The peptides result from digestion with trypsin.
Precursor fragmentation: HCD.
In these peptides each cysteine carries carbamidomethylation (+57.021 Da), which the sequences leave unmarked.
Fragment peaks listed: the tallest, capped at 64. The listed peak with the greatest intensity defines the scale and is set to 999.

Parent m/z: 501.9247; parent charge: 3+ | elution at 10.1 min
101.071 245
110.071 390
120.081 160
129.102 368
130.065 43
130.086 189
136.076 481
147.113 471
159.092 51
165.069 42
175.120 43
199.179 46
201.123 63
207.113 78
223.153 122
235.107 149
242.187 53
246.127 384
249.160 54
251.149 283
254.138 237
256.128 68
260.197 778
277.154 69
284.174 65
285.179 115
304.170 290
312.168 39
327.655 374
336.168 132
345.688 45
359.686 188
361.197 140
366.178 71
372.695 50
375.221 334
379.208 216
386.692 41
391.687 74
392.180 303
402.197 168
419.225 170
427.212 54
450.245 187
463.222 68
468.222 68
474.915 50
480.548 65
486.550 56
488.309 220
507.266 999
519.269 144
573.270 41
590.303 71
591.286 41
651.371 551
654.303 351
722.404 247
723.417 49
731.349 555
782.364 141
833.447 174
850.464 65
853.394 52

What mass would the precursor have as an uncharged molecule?
Multiplying (m/z − 1.00728) by 3 gives a neutral mass of 1502.752 Da.

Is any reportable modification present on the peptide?
Yes, it has oxidation on M6.

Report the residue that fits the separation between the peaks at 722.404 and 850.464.
It works out to 128.060, which fits glutamine (Q) (residue mass 128.059).

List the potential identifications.
* HLQAGM[Oxidation]QAYIDIK (confident)

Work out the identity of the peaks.
147.113 y1, 260.197 y2, 375.221 y3, 488.309 y4, 651.371 y5, 722.404 y6, 850.464 y7, 251.149 b2, 379.208 b3, 450.245 b4, 507.266 b5, 254.138 b5^2, 654.303 b6, 327.655 b6^2, 782.364 b7, 391.687 b7^2, 853.394 b8, 129.102 y1-H2O, 130.086 y1-NH3, 242.187 y2-H2O, 833.447 y7-NH3, 361.197 b3-H2O, 590.303 b6-CH4SO, 223.153 a2, 207.113 int AY-CO, 235.107 int AY, 249.160 int YI-CO, 277.154 int YI, 392.180 int YID, 463.222 int AYID, 101.071 Q immonium, 110.071 H immonium, 136.076 Y immonium

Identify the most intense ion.
m/z 507.266 corresponds to b5, i.e. the first 5 residues (HLQAG), charge 1+.

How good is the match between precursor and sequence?
The m/z calculates to 501.9257, so the error is -1.9 ppm.

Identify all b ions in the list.
b2, b3, b4, b5, b6, b7 and b8.